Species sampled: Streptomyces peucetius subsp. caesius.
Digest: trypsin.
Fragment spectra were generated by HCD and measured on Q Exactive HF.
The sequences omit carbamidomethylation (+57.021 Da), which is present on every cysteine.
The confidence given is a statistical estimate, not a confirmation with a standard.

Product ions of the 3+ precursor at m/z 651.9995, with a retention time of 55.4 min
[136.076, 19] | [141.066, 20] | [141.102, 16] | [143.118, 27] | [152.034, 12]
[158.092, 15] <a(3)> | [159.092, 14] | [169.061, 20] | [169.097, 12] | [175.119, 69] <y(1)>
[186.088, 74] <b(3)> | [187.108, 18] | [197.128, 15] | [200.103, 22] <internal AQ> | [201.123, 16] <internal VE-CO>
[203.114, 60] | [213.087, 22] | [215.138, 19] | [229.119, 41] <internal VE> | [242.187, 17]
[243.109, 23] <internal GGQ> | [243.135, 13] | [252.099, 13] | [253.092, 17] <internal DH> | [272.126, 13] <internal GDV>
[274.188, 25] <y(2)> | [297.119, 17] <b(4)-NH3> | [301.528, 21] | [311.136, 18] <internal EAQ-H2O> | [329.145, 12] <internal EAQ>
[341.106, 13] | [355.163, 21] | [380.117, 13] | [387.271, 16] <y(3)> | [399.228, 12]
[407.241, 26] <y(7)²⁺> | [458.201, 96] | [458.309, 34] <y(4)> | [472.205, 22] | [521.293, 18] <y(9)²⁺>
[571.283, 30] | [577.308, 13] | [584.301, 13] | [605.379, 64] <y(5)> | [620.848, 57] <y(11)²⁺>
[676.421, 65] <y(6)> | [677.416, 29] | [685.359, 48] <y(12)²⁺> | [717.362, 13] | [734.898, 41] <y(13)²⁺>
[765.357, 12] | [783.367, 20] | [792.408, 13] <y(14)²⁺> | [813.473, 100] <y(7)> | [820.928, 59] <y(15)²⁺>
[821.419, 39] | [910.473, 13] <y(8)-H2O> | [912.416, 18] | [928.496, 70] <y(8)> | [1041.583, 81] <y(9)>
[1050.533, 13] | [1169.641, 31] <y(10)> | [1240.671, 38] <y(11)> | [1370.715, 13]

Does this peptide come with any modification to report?
No.

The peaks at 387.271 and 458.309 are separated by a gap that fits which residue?
The match is alanine (A): gap 71.038, residue mass 71.037.

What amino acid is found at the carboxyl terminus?
Arginine [R].

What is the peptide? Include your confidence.
- AGGQGDVEAQLDHAFAIVR, 99%
Probably co-isolated: DRADIPDELEDHLRYPQDMFK (4+, m/z 651.56): b(4) 458.201; b(5) 571.283; y(6) 765.357; b(7) 783.367